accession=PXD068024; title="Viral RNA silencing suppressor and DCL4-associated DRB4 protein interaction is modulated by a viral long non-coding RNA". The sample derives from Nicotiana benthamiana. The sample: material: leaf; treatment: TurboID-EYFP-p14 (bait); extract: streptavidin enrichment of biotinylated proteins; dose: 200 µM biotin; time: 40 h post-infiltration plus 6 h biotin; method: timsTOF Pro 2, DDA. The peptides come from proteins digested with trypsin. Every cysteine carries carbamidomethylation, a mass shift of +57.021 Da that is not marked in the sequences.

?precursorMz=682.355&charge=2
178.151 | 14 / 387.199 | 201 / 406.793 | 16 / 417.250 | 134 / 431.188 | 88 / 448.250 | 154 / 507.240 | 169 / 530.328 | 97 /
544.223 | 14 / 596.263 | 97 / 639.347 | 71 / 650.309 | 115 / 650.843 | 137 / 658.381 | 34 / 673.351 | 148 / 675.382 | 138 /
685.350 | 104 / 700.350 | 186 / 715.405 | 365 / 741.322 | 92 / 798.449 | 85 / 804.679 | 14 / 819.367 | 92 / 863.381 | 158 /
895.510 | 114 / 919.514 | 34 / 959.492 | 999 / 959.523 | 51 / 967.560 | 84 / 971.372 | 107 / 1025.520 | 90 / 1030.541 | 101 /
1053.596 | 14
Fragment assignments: 417.250 [y3 +LER] | 530.328 [y4 +I] | 658.381 [y5 +Q] | 715.405 [y6 +G] | 959.492 [y8 +PM[Oxidation]] | 1030.541 [y9 +A] | 387.199 [b4-18] | 673.351 [prec-18(2+)]
Leading candidate: VFSAPM[Oxidation]GQILER (confidence 0.99)
Chemical formula: C60H98N16O18S; Calculated mass: 1362.6966 Da; Explained intensity: 48%; Bonds covered: 6 of 11; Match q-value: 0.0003; Observed mass: 1362.695 Da; Residues the ladder does not order: V1-S3, P5-M6, L10-R12